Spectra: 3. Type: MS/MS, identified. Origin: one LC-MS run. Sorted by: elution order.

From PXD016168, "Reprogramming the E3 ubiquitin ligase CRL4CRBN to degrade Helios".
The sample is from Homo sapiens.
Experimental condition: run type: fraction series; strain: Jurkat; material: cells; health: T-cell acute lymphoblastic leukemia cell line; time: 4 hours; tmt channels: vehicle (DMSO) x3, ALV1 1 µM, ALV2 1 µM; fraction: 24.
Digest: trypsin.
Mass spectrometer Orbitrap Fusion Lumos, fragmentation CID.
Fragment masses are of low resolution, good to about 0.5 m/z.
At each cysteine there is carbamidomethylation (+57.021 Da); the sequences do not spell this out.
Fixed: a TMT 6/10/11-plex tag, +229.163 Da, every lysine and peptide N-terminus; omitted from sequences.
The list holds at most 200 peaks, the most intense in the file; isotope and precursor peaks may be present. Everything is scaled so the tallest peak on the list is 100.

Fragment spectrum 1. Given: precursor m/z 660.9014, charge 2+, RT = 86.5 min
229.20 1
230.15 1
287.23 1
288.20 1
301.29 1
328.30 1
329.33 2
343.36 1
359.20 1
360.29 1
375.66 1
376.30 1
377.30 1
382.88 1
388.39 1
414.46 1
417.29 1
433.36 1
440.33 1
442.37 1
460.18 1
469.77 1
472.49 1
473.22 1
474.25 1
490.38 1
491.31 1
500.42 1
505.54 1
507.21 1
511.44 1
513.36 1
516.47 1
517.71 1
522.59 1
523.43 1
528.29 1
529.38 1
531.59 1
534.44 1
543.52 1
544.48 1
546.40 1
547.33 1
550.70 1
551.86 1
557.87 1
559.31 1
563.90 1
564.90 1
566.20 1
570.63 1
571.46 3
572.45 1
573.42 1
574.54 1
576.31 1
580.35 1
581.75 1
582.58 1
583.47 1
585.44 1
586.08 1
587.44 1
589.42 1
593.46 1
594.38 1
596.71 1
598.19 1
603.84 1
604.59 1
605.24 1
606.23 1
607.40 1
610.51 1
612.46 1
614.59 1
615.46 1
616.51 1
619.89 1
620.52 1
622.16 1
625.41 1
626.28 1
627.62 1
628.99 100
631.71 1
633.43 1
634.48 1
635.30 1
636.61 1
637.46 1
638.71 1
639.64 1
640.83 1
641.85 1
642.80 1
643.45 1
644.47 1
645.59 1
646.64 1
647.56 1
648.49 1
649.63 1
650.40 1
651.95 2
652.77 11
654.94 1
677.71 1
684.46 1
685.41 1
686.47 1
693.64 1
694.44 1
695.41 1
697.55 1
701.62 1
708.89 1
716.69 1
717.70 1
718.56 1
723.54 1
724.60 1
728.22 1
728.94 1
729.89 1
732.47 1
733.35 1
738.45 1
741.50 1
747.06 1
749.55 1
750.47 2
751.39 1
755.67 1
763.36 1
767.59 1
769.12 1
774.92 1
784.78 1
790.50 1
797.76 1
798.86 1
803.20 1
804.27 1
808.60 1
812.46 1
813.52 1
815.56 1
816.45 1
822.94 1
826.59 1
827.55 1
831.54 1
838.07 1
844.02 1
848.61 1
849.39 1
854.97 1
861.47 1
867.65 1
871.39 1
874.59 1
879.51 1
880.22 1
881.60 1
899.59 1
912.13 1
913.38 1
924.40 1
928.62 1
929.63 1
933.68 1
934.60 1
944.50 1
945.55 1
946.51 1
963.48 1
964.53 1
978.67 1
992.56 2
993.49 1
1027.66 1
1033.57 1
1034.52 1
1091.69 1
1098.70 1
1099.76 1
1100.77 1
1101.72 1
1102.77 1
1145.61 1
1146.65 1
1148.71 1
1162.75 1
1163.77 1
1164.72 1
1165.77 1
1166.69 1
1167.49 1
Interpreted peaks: 571.46 (b3), 572.45 (b3 isotope), 651.95 (prec-H2O^2), 652.77 (prec-NH3^2), 992.56 (y6), 993.49 (y6 isotope)
Assignment: VLELM(ox)NK [very high]
Chemical formula: C53[13C]8H107N11[15N]2O16S | Error: -0.5 ppm | Residues whose order the peaks leave open: L2-E3, L4-K7

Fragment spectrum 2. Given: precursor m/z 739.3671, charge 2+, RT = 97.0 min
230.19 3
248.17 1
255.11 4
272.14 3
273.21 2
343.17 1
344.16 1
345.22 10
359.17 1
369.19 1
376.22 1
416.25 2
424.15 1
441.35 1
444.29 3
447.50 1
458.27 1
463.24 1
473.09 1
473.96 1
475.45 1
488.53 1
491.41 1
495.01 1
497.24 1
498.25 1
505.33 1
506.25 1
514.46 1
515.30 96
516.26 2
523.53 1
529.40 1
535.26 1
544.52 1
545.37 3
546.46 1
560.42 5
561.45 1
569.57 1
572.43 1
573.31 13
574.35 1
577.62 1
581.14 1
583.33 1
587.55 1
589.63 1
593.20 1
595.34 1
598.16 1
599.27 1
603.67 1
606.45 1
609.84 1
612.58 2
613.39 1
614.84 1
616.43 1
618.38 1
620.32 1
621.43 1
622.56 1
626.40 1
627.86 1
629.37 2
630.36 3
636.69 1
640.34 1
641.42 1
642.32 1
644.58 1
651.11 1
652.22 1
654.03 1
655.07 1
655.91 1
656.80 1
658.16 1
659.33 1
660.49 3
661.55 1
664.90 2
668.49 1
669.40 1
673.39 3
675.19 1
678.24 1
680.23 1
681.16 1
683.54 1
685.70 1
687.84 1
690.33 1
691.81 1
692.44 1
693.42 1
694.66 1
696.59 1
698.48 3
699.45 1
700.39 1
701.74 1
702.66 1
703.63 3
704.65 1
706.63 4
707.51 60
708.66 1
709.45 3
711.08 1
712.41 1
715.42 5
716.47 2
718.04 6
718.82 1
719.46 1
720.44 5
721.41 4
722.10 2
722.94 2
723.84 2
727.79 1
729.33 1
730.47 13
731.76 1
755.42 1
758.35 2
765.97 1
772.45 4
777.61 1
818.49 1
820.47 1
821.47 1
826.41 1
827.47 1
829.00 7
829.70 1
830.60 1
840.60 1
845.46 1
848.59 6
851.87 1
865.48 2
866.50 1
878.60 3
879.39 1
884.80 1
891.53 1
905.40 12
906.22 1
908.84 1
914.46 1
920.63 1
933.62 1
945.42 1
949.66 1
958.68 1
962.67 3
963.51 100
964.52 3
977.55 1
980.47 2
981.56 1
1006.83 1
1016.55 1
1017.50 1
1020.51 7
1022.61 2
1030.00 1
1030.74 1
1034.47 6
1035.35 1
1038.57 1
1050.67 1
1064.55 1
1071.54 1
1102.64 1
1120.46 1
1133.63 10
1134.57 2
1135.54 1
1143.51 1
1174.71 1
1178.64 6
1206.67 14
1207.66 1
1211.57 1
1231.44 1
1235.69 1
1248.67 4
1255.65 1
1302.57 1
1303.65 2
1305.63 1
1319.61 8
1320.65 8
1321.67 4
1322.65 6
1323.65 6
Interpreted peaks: 255.11 (y2-NH3), 272.14 (y2), 345.22 (b1), 444.29 (b2), 515.30 (y4), 516.26 (y4 isotope), 545.37 (a3), 573.31 (b3), 574.35 (b3 isotope), 630.36 (y5), 720.44 (b4), 730.47 (prec-H2O^2), 848.59 (b5), 905.40 (y7), 906.22 (y7 isotope), 963.51 (b6), 964.52 (b6 isotope), 1020.51 (b7), 1034.47 (y8), 1035.35 (y8 isotope), 1133.63 (y9), 1134.57 (y9 isotope), 1178.64 (a8), 1206.67 (b8), 1207.66 (b8 isotope)
Assignment: DVEFQDGWPR [very high]
Chemical formula: C64[13C]4H97N16[15N]O20 | Error: -0.3 ppm | Residues whose order the peaks leave open: P9-R10

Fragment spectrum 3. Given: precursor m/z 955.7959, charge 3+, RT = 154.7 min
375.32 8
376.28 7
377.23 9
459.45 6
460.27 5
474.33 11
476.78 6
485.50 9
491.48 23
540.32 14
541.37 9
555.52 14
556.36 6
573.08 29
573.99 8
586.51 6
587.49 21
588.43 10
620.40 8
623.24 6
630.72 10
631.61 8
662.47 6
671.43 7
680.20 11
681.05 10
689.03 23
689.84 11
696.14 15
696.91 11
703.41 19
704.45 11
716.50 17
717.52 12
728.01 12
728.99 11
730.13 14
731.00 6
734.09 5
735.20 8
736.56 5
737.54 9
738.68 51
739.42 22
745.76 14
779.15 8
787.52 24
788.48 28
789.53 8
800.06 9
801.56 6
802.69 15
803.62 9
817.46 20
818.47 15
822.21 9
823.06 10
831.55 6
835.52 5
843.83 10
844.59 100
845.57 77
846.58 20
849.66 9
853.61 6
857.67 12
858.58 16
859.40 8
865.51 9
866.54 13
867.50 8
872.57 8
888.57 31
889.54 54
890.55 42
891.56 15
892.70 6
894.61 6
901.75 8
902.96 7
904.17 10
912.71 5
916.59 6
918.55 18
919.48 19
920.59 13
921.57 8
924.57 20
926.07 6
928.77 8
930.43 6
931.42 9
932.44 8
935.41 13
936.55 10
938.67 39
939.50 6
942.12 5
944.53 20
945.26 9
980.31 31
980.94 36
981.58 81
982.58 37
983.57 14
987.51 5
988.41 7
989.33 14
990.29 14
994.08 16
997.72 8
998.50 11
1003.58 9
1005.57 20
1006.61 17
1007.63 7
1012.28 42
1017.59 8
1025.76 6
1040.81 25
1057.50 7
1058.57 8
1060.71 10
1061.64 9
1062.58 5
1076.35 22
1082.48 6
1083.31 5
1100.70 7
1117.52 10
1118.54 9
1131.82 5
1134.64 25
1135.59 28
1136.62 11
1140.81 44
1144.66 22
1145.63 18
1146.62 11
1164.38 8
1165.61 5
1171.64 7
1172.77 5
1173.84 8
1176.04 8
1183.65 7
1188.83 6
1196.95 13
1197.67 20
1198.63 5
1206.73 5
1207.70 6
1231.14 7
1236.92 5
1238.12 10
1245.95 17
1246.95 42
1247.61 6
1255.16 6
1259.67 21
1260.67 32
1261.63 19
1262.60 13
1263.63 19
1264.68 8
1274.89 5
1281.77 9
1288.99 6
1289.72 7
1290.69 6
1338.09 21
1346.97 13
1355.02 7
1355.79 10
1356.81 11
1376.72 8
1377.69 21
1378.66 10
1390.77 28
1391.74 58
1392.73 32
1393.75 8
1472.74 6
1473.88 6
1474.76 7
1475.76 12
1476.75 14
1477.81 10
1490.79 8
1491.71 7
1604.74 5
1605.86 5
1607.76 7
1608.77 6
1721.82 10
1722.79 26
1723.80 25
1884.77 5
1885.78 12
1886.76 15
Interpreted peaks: 375.32 (y3), 377.23 (b1), 474.33 (y4), 540.32 (b2), 573.08 (y10^2), 587.49 (y5), 588.43 (y5 isotope), 630.72 (y11^2), 696.14 (y12^2), 703.41 (b3), 704.45 (b3 isotope), 716.50 (y6), 738.68 (b10^2), 745.76 (y13^2), 787.52 (y7), 802.69 (y14^2), 817.46 (b4), 844.59 (y8), 866.54 (y15^2), 918.55 (b5), 931.42 (y16^2), 981.58 (y9), 982.58 (y9 isotope), 987.51 (b6-H2O), 1005.57 (b6), 1134.64 (b7), 1144.66 (y10), 1145.63 (y10 isotope), 1196.95 (b18^2), 1259.67 (y11), 1289.72 (b20^2), 1376.72 (b9), 1390.77 (y12), 1475.76 (b10), 1721.82 (b12), 1884.77 (b13)
Assignment: FYYNTSEQNVMDYHGAEIVSLR [very high]
Chemical formula: C125[13C]4H190N31[15N]O40S | Error: +0.6 ppm | Residues whose order the peaks leave open: L21-R22